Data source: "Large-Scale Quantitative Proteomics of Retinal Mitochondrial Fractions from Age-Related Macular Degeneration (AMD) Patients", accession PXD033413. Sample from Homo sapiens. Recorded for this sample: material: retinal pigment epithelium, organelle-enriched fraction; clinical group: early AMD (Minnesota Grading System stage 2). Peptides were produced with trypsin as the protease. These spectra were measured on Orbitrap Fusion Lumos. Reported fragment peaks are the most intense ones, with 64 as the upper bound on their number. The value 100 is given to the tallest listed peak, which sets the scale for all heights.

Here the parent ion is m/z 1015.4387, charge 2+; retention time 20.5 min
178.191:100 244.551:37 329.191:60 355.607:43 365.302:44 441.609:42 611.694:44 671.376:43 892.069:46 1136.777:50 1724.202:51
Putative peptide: LDQGGC[+57.0215]DNDRQQGAGEPGR
Chance of being right: 60%
Runners-up: none
Identified fragments: y3 at 329.191